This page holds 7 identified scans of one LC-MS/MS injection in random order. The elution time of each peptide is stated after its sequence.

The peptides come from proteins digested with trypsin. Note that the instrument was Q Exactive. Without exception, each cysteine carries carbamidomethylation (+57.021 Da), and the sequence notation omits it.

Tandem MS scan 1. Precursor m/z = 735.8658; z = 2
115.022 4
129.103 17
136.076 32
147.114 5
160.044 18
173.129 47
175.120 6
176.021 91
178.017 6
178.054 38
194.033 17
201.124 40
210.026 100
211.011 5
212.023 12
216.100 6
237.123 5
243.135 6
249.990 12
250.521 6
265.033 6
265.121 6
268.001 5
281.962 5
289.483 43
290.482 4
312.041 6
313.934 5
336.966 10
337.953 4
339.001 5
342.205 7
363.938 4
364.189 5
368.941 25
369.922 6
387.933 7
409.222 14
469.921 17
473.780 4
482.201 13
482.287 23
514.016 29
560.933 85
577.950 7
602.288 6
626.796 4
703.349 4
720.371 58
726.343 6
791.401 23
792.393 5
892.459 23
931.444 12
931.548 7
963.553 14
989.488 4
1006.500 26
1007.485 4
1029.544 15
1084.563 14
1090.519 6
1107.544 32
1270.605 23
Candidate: TVYTNTAPVDAYR
Posterior probability: 0.99
Competing matches: none
Peak labels: 136.08 [imm(Y)]; 173.13 [a2]; 175.12 [y1]; 201.12 [b2]; 364.19 [b3]; 409.22 [y3]; 626.80 [y11-H2O 2+]; 703.35 [y6-NH3]; 720.37 [y6]; 791.40 [y7]; 892.46 [y8]; 989.49 [y9-NH3]; 1006.50 [y9]; 1090.52 [y10-NH3]; 1107.54 [y10]; 1270.61 [y11]
Elution time: 63.2 minutes

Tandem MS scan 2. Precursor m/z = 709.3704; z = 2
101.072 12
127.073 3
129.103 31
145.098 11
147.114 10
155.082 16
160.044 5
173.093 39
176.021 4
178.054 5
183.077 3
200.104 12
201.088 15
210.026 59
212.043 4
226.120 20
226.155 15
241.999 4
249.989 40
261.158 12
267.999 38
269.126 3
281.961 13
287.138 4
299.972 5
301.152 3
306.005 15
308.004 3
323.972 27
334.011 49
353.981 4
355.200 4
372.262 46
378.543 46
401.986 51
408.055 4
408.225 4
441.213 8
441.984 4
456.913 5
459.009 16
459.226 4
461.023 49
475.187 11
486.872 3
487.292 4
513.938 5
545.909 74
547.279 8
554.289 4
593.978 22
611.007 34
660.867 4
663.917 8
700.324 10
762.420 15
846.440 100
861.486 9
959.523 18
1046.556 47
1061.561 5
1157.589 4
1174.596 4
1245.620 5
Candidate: ATAQSLPFDDPKK
Posterior probability: 0.99
Competing matches: none
Peak labels: 101.07 [imm(Q)]; 129.10 [y1-H2O]; 145.10 [a2]; 147.11 [y1]; 155.08 [b2-H2O]; 173.09 [b2]; 226.12 [b3-H2O]; 269.13 [AQS-H2O internal]; 287.14 [AQS internal]; 301.15 [TAQ internal]; 372.26 [y3]; 441.21 [b5-H2O]; 459.23 [b5]; 475.19 [PFDD internal]; 487.29 [y4]; 846.44 [y7]; 959.52 [y8]; 1046.56 [y9]; 1157.59 [y10-NH3]
Elution time: 58.0 minutes

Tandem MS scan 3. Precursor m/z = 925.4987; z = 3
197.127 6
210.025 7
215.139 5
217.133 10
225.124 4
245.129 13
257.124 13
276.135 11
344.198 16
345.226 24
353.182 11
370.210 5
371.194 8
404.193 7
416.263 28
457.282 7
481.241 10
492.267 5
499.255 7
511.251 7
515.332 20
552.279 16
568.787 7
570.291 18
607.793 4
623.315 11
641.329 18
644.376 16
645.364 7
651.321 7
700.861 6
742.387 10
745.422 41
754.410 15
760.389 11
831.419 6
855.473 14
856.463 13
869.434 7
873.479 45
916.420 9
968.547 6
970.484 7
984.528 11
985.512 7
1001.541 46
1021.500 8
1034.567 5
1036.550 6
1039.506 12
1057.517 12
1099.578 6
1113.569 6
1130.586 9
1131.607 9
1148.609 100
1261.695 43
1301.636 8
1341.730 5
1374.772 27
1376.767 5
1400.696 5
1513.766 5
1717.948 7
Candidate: ELQQAALDTSPFVLIFQQTEVAGLR
Posterior probability: 0.99
Competing matches: none
Peak labels: 215.14 [a2]; 217.13 [PF-CO internal]; 225.12 [b2-H2O]; 245.13 [PF internal]; 257.12 [QQ internal]; 276.14 [FQ internal]; 344.20 [PFV internal]; 345.23 [y3]; 353.18 [b3-H2O]; 370.21 [LQQ internal]; 371.19 [b3]; 404.19 [FQQ internal]; 416.26 [y4]; 457.28 [PFVL internal]; 481.24 [b4-H2O]; 492.27 [y9-H2O 2+]; 499.26 [b4]; 515.33 [y5]; 552.28 [b5-H2O]; 570.29 [b5]; 623.32 [b6-H2O]; 641.33 [b6]; 644.38 [y6]; 745.42 [y7]; 754.41 [b7]; 855.47 [y8-H2O]; 856.46 [y8-NH3]; 869.43 [b8]; 873.48 [y8]; 970.48 [b9]; 984.53 [y9-NH3]; 1001.54 [y9]; 1039.51 [b10-H2O]; 1057.52 [b10]; 1130.59 [y10-H2O]; 1148.61 [y10]; 1261.70 [y11]; 1301.64 [b12]; 1374.77 [y12]; 1400.70 [b13]; 1717.95 [y15]
Elution time: 129.8 minutes

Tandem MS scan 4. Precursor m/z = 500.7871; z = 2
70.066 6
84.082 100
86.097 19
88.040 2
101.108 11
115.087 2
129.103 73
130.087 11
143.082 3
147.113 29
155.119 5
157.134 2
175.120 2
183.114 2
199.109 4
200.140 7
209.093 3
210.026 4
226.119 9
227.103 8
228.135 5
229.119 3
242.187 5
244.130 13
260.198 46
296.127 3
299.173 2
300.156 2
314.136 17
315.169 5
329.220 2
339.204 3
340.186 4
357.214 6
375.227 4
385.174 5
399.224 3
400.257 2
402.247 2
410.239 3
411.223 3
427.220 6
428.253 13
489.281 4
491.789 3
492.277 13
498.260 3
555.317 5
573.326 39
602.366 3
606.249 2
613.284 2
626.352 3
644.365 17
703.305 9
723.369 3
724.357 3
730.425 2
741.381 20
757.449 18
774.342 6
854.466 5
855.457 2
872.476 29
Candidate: KDLAPTDLK
Posterior probability: 0.99
Competing matches: none
Peak labels: 70.07 [imm(P)]; 84.08 [imm(K-NH3)]; 86.10 [imm(L/I)]; 88.04 [imm(D)]; 101.11 [a1]; 129.10 [y1-H2O]; 130.09 [y1-NH3]; 147.11 [y1]; 199.11 [PT internal]; 226.12 [b2-H2O]; 227.10 [b2-NH3]; 229.12 [DL internal]; 242.19 [y2-H2O]; 244.13 [b2]; 260.20 [y2]; 296.13 [PTD-H2O internal]; 300.16 [DLA internal]; 314.14 [PTD internal]; 329.22 [a3]; 339.20 [b3-H2O]; 340.19 [b3-NH3]; 357.21 [b3]; 375.23 [y3]; 385.17 [APTD internal]; 400.26 [a4]; 410.24 [b4-H2O]; 411.22 [b4-NH3]; 427.22 [PTDL internal]; 428.25 [b4]; 491.79 [precursor-H2O 2+]; 492.28 [precursor-NH3 2+]; 555.32 [y5-H2O]; 573.33 [y5]; 626.35 [b6]; 644.37 [y6]; 723.37 [b7-H2O]; 724.36 [b7-NH3]; 741.38 [b7]; 757.45 [y7]; 854.47 [b8]; 855.46 [y8-NH3]; 872.48 [y8]
Elution time: 46.7 minutes

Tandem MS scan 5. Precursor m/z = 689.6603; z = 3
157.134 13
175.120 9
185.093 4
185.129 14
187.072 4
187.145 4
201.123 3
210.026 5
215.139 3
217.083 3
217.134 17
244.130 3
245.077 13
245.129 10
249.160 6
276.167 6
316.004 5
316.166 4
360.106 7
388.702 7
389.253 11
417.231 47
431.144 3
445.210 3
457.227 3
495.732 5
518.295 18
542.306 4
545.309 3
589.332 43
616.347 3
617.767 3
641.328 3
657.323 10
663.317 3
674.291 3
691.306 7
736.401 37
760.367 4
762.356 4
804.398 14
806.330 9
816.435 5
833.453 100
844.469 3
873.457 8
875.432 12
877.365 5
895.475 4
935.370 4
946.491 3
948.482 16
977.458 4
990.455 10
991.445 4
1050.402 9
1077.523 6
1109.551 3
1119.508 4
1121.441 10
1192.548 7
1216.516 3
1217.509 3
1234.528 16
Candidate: IADKNDFADEDPFAELTR
Posterior probability: 0.99
Competing matches: none
Peak labels: 157.13 [a2]; 175.12 [y1]; 185.13 [b2]; 187.07 [AD internal]; 187.15 [LT-CO internal]; 215.14 [LT internal]; 217.08 [DE-CO internal]; 217.13 [PF-CO internal]; 244.13 [DK internal]; 245.08 [DE internal]; 245.13 [PF internal]; 276.17 [y2]; 316.17 [PFA internal]; 360.11 [DED internal]; 389.25 [y3]; 417.23 [y7 2+]; 431.14 [ADED internal]; 445.21 [PFAE internal]; 495.73 [b9 2+]; 518.30 [y4]; 589.33 [y5]; 617.77 [b11 2+]; 657.32 [b6]; 736.40 [y6]; 804.40 [b7]; 816.44 [y7-NH3]; 833.45 [y7]; 875.43 [b8]; 948.48 [y8]; 977.46 [y17 2+]; 990.46 [b9]; 1077.52 [y9]; 1119.51 [b10]; 1192.55 [y10]; 1216.52 [b11-H2O]; 1217.51 [b11-NH3]; 1234.53 [b11]
Elution time: 112.9 minutes

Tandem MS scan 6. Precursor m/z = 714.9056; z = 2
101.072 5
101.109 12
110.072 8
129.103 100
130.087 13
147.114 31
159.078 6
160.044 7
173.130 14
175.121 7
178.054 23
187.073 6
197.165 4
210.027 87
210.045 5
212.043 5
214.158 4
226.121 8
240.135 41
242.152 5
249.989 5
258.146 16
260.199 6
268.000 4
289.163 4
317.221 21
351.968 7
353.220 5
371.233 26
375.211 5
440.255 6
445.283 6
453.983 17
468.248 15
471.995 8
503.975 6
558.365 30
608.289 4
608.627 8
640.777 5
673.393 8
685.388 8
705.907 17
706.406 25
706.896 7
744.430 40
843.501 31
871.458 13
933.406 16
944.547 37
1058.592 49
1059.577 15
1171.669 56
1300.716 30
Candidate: KEINTVADLQGLK
Posterior probability: 0.99
Competing matches: none
Peak labels: 101.07 [imm(Q)]; 101.11 [a1]; 129.10 [y1-H2O]; 130.09 [y1-NH3]; 147.11 [y1]; 159.08 [AD-CO internal]; 187.07 [AD internal]; 214.16 [LQ-CO internal]; 240.14 [b2-H2O]; 242.15 [LQ internal]; 258.15 [b2]; 260.20 [y2]; 317.22 [y3]; 353.22 [b3-H2O]; 371.23 [b3]; 445.28 [y4]; 468.25 [b4-NH3]; 558.37 [y5]; 673.39 [y6]; 685.39 [b6]; 705.91 [precursor-H2O 2+]; 706.41 [precursor-NH3 2+]; 744.43 [y7]; 843.50 [y8]; 871.46 [b8]; 944.55 [y9]; 1058.59 [y10]; 1171.67 [y11]; 1300.72 [y12]
Elution time: 78.6 minutes

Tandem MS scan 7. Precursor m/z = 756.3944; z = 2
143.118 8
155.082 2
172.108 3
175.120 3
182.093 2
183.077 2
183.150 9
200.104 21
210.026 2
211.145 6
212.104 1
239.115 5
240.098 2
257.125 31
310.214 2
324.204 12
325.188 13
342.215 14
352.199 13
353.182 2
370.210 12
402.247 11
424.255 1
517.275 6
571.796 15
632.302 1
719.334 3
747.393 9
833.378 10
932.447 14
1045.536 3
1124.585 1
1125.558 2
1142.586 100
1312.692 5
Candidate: QAGIPIVNSDDGAVR
Posterior probability: 0.99
Competing matches: none
Peak labels: 172.11 [a2]; 175.12 [y1]; 182.09 [b2-H2O]; 183.08 [b2-NH3]; 183.15 [IP-CO internal]; 200.10 [b2]; 211.15 [IP internal]; 239.12 [b3-H2O]; 240.10 [b3-NH3]; 257.13 [b3]; 310.21 [PIV internal]; 342.22 [a4]; 352.20 [b4-H2O]; 353.18 [b4-NH3]; 370.21 [b4]; 402.25 [y4]; 424.26 [PIVN internal]; 517.28 [y5]; 571.80 [y11 2+]; 632.30 [y6]; 719.33 [y7]; 747.39 [precursor-H2O 2+]; 833.38 [y8]; 932.45 [y9]; 1045.54 [y10]; 1125.56 [y11-NH3]; 1142.59 [y11]; 1312.69 [y13]
Elution time: 73.5 minutes